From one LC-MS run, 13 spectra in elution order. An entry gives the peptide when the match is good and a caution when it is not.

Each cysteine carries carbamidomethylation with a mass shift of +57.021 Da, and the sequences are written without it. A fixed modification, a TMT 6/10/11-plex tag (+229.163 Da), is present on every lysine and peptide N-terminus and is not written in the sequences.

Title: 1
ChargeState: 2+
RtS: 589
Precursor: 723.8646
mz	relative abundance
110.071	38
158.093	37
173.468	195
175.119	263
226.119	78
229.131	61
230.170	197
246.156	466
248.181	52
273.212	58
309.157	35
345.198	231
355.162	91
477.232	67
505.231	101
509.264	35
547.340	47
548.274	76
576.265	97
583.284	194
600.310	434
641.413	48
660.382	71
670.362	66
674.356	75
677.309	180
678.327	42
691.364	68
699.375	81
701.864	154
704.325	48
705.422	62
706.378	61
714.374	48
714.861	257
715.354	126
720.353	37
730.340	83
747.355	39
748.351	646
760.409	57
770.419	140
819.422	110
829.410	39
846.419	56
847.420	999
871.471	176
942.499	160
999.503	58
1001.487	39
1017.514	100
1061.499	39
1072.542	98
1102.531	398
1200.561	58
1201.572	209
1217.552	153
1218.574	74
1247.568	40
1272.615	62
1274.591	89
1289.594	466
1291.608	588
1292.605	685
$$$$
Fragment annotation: 175.119 [y1]; 246.156 [y2]; 600.310 [y6]; 699.375 [y7]; 770.419 [y8]; 871.471 [y9]; 942.499 [y10]; 1102.531 [y11]; 345.198 [b1]; 505.231 [b2]; 576.265 [b3]; 677.309 [b4]; 748.351 [b5]; 847.420 [b6]; 1001.487 [b8]; 1072.542 [b9]; 1201.572 [b10]; 1272.615 [b11]; 158.093 [y1-NH3]; 229.131 [y2-NH3]; 583.284 [y6-NH3]; 730.340 [b5-H2O]; 829.410 [b6-H2O]; 477.232 [a2]; 548.274 [a3]; 720.353 [a5]; 819.422 [a6]; 714.861 [parent-H2O++]; 715.354 [parent-NH3++]; 226.119 [int(PGA)]; 355.162 [int(PGAE)]; 230.170 [cleaved tag]
Plausible peptides: {"DCATAVPGAEAR": "confident, 99%"}
PTMs: only the fixed ones | Elemental formula: C56[13C]4H100N17[15N]O21S | Bond coverage: 10 of 11 | Source protein: Peptidase M43 pregnancy-associated plasma-A domain-containing protein (CHLRE_14g631350v5, A0A2K3CYS6) | Taxon: Chlamydomonas reinhardtii

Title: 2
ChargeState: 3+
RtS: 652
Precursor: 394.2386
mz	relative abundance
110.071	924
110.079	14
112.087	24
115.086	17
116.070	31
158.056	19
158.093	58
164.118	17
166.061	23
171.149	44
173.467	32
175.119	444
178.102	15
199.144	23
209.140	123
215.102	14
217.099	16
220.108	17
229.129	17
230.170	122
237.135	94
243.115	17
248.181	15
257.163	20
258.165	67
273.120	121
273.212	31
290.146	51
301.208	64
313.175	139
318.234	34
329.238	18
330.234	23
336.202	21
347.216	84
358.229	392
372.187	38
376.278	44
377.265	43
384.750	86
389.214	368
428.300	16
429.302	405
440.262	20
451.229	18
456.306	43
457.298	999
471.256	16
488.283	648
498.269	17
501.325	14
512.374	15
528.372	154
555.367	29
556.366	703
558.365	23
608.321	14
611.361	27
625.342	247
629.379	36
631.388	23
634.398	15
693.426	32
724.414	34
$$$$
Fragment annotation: 175.119 [y1]; 290.146 [y2]; 389.214 [y3]; 488.283 [y4]; 625.342 [y5]; 313.175 [y5++]; 724.414 [y6]; 301.208 [b1]; 358.229 [b2]; 457.298 [b3]; 556.366 [b4]; 693.426 [b5]; 347.216 [b5++]; 158.093 [y1-NH3]; 273.120 [y2-NH3]; 372.187 [y3-NH3]; 471.256 [y4-NH3]; 608.321 [y5-NH3]; 273.212 [a1]; 330.234 [a2]; 429.302 [a3]; 528.372 [a4]; 171.149 [int(VV-CO)]; 199.144 [int(VV)]; 209.140 [int(VH-CO)]; 215.102 [int(VD)]; 237.135 [int(VH)]; 336.202 [int(VVH)]; 451.229 [int(HVVD)]; 110.071 [imm. H]; 112.087 [imm. R-NH3]; 230.170 [cleaved tag]
Plausible peptides: {"AGVVHVVDR": "confident, 99%"}
PTMs: only the fixed ones | Elemental formula: C49[13C]4H90N15[15N]O14 | Bond coverage: 8 of 8 | Source protein: FAS1 domain-containing protein (CHLRE_16g687742v5, A0A2K3CW59) | Taxon: Chlamydomonas reinhardtii

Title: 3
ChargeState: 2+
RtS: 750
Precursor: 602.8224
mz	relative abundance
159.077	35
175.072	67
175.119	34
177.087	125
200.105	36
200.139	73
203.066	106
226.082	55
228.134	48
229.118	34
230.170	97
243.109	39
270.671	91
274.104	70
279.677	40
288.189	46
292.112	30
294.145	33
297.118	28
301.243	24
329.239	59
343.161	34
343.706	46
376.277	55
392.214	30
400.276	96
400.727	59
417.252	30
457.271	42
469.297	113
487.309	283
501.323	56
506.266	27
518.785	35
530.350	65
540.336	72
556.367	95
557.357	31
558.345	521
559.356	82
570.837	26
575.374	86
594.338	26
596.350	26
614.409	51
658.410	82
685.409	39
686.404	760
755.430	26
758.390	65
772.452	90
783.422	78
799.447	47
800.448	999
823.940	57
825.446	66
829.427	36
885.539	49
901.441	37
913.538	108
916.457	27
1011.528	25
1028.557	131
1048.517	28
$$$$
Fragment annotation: 177.087 [y2]; 292.112 [y3]; 329.239 [b1]; 400.276 [b2]; 487.309 [b3]; 558.345 [b4]; 686.404 [b5]; 800.448 [b6]; 913.538 [b7]; 1028.557 [b8]; 159.077 [y2-H2O]; 274.104 [y3-H2O]; 469.297 [b3-H2O]; 540.336 [b4-H2O]; 783.422 [b6-NH3]; 1011.528 [b8-NH3]; 301.243 [a1]; 530.350 [a4]; 658.410 [a5]; 772.452 [a6]; 885.539 [a7]; 175.072 [int(DS-CO)]; 200.105 [int(AQ)]; 200.139 [int(NI-CO)]; 203.066 [int(DS)]; 228.134 [int(NI)]; 229.118 [int(ID)]; 243.109 [int(QN)]; 343.161 [int(NID)]; 230.170 [cleaved tag]
Plausible peptides: {"VASAQNIDSA": "confident, 98%"}
PTMs: only the fixed ones | Elemental formula: C47[13C]4H86N13[15N]O19 | Bond coverage: 8 of 9 | Source protein: Uncharacterized protein (CHLRE_16g680700v5, A8J3W1) | Taxon: Chlamydomonas reinhardtii

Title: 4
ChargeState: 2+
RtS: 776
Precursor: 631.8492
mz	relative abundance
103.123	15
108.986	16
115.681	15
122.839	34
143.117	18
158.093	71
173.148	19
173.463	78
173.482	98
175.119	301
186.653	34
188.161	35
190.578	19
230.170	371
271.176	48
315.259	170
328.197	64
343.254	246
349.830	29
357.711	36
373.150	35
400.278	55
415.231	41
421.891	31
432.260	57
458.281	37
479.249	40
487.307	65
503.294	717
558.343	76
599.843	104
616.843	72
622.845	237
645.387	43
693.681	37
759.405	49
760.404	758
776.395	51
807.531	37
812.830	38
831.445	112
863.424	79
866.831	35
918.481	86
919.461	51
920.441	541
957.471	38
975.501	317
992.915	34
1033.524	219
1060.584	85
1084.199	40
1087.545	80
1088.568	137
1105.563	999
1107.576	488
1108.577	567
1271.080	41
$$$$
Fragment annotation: 175.119 [y1]; 432.260 [y4]; 503.294 [y5]; 776.395 [y8]; 863.424 [y9]; 920.441 [y10]; 343.254 [b1]; 400.278 [b2]; 487.307 [b3]; 558.343 [b4]; 645.387 [b5]; 760.404 [b6]; 831.445 [b7]; 918.481 [b8]; 975.501 [b9]; 1088.568 [b10]; 158.093 [y1-NH3]; 271.176 [y2-NH3]; 328.197 [y3-NH3]; 415.231 [y4-NH3]; 957.471 [b9-H2O]; 315.259 [a1]; 1060.584 [a10]; 622.845 [parent-H2O++]; 230.170 [cleaved tag]
Plausible peptides: {"LGSASDASGLR": "confident, 99%"}
PTMs: only the fixed ones | Elemental formula: C49[13C]4H92N15[15N]O19 | Bond coverage: 10 of 10 | Source protein: Fibrocystin-L (CHLRE_07g340450v5, A0A2K3DKH4) | Taxon: Chlamydomonas reinhardtii

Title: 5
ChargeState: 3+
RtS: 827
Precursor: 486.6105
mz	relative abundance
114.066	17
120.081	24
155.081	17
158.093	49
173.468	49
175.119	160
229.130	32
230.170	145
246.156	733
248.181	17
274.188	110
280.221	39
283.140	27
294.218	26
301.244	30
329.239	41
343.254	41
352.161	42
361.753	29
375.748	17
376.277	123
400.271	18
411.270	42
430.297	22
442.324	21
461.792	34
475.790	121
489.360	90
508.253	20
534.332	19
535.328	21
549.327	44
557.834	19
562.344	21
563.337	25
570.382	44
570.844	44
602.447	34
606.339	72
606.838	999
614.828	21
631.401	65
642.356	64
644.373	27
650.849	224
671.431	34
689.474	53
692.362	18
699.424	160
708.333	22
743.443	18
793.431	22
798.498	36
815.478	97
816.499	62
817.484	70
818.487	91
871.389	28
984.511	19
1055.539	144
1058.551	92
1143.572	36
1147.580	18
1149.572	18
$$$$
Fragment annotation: 175.119 [y1]; 246.156 [y2]; 508.253 [y4]; 708.333 [y6]; 871.389 [y7]; 294.218 [b1++]; 375.748 [b2++]; 411.270 [b3++]; 475.790 [b4++]; 549.327 [b5++]; 606.838 [b6++]; 642.356 [b7++]; 158.093 [y1-NH3]; 229.130 [y2-NH3]; 120.081 [imm. F]; 230.170 [cleaved tag]
Plausible peptides: {"KYAEFDAR": "probable, 95%"}
PTMs: only the fixed ones | Elemental formula: C61[13C]8H106N14[15N]2O18 | Bond coverage: 7 of 7 | Source protein: Uncharacterized protein (CHLRE_11g478800v5, A0A2K3D8I4) | Taxon: Chlamydomonas reinhardtii

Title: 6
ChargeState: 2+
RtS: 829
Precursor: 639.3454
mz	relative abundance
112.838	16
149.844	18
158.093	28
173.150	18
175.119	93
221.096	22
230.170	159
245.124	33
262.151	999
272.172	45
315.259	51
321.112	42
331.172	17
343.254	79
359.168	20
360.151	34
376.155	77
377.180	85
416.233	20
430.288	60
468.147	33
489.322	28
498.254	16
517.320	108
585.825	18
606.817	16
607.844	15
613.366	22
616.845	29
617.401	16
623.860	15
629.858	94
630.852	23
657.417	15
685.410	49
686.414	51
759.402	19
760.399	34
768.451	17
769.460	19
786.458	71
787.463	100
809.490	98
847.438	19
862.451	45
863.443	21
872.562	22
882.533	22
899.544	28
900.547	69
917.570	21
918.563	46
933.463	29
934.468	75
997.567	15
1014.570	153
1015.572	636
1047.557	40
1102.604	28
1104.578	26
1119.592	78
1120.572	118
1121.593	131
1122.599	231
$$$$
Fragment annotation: none
Plausible peptides: none found

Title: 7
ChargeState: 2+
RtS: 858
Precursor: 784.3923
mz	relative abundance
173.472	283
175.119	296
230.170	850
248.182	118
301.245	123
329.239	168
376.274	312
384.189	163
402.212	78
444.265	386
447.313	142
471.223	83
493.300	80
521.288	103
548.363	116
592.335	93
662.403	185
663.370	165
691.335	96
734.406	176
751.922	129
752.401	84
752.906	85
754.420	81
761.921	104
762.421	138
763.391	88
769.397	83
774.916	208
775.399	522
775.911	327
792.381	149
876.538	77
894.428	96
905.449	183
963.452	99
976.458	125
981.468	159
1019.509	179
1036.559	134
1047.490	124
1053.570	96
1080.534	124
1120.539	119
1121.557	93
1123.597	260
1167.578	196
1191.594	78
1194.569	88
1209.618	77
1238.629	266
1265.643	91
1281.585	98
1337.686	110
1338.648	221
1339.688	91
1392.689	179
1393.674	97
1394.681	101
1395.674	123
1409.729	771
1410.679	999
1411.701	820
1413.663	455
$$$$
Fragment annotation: 175.119 [y1]; 976.458 [y9]; 1047.490 [y10]; 1194.569 [y11]; 1281.585 [y12]; 521.288 [b3]; 592.335 [b4]; 663.370 [b5]; 734.406 [b6]; 894.428 [b7]; 981.468 [b8]; 1080.534 [b9]; 1167.578 [b10]; 1393.674 [b12]; 384.189 [y3-NH3]; 471.223 [y4-NH3]; 963.452 [b8-H2O]; 493.300 [a3]; 775.399 [parent-H2O++]; 230.170 [cleaved tag]; 1394.681 [b12 M+1]; 1395.674 [b12 M+2]
Plausible peptides: {"GSFAAACSVSPER": "confident, 99%"}
PTMs: only the fixed ones | Elemental formula: C63[13C]4H107N18[15N]O22S | Bond coverage: 11 of 12 | Source protein: Glycosyltransferase (CHLRE_16g678997v5, A0A2K3CVX8) | Taxon: Chlamydomonas reinhardtii

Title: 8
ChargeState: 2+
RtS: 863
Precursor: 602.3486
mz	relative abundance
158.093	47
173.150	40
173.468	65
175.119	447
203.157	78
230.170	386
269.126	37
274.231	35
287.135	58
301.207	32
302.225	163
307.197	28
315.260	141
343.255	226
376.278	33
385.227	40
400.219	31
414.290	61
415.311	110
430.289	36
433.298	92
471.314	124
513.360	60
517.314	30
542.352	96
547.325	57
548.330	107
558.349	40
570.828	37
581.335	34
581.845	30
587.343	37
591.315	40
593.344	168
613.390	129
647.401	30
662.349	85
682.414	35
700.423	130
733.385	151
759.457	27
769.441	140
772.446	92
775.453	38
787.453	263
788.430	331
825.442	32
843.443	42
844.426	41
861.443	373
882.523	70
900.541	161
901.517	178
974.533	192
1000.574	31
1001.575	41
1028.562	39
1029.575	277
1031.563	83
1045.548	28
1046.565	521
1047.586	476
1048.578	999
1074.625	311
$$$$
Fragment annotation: 175.119 [y1]; 591.315 [y5]; 662.349 [y6]; 733.385 [y7]; 861.443 [y8]; 343.255 [b1]; 471.314 [b2]; 542.352 [b3]; 613.390 [b4]; 700.423 [b5]; 787.453 [b6]; 900.541 [b7]; 1029.575 [b8]; 158.093 [y1-NH3]; 287.135 [y2-NH3]; 400.219 [y3-NH3]; 843.443 [y8-H2O]; 844.426 [y8-NH3]; 682.414 [b5-H2O]; 769.441 [b6-H2O]; 882.523 [b7-H2O]; 315.260 [a1]; 759.457 [a6]; 593.344 [parent-H2O++]; 230.170 [cleaved tag]
Plausible peptides: {"LQAASSLER": "confident, 99%"}
PTMs: only the fixed ones | Elemental formula: C48[13C]4H91N14[15N]O17 | Bond coverage: 8 of 8 | Source protein: Uncharacterized protein (CHLRE_10g432450v5, A0A2K3D9Y6) | Taxon: Chlamydomonas reinhardtii

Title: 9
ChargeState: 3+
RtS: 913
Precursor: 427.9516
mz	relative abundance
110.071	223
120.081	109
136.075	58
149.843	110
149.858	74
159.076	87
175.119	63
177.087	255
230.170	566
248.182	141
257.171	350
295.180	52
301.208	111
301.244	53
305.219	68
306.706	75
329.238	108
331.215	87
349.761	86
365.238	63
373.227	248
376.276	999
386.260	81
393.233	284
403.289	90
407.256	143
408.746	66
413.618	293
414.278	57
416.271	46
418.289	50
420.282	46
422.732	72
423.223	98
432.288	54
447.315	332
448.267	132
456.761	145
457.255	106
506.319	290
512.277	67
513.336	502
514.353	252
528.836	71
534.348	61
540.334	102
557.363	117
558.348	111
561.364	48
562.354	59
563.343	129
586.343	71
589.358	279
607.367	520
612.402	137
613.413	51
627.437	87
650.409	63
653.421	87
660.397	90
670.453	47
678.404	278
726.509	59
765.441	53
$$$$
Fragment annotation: none
Plausible peptides: unassigned

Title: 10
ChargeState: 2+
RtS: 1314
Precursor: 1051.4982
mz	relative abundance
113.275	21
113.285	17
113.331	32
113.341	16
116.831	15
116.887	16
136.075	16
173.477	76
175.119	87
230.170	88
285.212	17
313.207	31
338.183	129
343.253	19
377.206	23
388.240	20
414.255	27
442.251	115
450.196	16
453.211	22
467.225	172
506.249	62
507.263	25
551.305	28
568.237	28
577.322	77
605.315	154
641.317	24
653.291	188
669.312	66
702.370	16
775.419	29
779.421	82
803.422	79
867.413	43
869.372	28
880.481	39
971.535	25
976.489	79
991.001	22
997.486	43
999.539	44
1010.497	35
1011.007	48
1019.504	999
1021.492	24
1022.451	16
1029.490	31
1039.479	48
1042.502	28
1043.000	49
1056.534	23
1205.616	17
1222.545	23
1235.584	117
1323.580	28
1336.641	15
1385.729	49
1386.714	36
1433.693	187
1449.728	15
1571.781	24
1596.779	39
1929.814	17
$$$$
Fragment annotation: 175.119 [y1]; 467.225 [y3]; 653.291 [y5]; 869.372 [y7]; 1039.479 [y9]; 1235.584 [y11]; 1336.641 [y12]; 1433.693 [y13]; 377.206 [b1]; 506.249 [b2]; 669.312 [b3]; 867.413 [b5]; 1449.728 [b11]; 450.196 [y3-NH3]; 1022.451 [y9-NH3]; 442.251 [b2-CH4SO]; 605.315 [b3-CH4SO]; 702.370 [b4-CH4SO]; 999.539 [b7-CH4SO]; 1571.781 [b13-CH4SO]; 641.317 [a3]; 1019.504 [parent-CH4SO++]; 1042.502 [parent-H2O++]; 136.075 [imm. Y]; 230.170 [cleaved tag]; 1043.000 [parent-H2O++ M+1]
Plausible peptides: {"M(ox)EYPTPVGITDADYER": "probable, 95%"}
PTMs: oxidation on M1 | Elemental formula: C89[13C]4H141N20[15N]O32S | Bond coverage: 10 of 15 | Source protein: 1,3-beta-glucan synthase (CHLRE_03g198200v5, A0A2K3DYT3) | Taxon: Chlamydomonas reinhardtii

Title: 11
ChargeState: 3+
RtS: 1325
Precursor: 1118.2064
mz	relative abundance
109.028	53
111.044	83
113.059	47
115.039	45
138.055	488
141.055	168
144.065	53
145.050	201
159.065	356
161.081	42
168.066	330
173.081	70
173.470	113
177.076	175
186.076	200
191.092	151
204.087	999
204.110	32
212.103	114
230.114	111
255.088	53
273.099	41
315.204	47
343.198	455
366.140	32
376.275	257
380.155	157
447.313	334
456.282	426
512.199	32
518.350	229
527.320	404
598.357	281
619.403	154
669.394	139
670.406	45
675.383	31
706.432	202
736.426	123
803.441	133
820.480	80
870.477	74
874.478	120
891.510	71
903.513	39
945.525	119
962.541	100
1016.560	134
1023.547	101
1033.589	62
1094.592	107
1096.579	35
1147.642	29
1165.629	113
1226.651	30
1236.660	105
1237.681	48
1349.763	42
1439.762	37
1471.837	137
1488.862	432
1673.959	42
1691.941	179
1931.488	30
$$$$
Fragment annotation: none
Plausible peptides: unidentified

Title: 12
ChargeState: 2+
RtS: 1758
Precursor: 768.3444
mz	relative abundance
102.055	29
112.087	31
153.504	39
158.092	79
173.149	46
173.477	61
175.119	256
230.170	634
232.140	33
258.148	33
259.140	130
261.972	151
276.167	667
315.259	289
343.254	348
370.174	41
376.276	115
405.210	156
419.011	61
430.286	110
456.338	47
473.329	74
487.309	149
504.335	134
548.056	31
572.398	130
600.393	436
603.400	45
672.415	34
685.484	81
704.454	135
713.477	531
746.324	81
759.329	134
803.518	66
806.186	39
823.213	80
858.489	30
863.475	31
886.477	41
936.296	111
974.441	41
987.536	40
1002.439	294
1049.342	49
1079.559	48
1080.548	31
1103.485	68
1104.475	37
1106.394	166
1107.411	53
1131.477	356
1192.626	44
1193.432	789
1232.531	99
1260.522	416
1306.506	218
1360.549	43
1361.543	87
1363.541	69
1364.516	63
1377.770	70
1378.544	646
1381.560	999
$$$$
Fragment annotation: none
Plausible peptides: unidentified

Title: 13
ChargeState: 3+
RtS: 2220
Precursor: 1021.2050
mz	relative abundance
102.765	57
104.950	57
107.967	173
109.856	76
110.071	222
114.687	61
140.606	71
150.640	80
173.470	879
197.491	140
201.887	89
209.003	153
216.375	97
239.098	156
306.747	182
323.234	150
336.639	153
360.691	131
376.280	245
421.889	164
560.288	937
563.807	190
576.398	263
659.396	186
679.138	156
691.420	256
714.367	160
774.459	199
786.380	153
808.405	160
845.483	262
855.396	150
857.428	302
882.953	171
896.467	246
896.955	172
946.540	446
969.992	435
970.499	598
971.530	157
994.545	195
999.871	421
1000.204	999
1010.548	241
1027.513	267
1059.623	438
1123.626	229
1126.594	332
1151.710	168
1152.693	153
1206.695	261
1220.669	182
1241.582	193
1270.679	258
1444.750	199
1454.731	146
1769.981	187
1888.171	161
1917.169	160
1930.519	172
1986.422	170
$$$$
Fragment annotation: 376.280 [y1]; 576.398 [y3]; 691.420 [y4]; 1010.548 [y7]; 1123.626 [y8]; 1270.679 [y9]; 560.288 [b3]; 786.380 [b5]; 857.428 [b6]; 970.499 [b7]; 1027.513 [b8]; 1126.594 [b9]; 896.467 [b15++]; 969.992 [b16++]; 774.459 [y5-CH4SO]; 946.540 [y7-CH4SO]; 1059.623 [y8-CH4SO]; 1206.695 [y9-CH4SO]; 999.871 [parent-CH4SO+++]; 110.071 [imm. H]; 1000.204 [parent-CH4SO+++ M+1]
Plausible peptides: {"TNDPEALGVAETVQHFITAM(ox)DSLK": "confident, 99%"}
PTMs: oxidation on M20 | Elemental formula: C128[13C]8H219N31[15N]2O44S | Bond coverage: 12 of 23 | Source protein: Vacuolar protein sorting-associated protein 28 homolog (CHLRE_16g678100v5, A8J3R6) | Taxon: Chlamydomonas reinhardtii

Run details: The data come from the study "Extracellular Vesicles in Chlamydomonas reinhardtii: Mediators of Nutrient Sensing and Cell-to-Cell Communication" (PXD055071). Sample: Chlamydomonas reinhardtii. Sample conditions: material: extracellular vesicles from culture medium. Proteolysis: trypsin. Fragmentation: HCD; instrument: Orbitrap Fusion.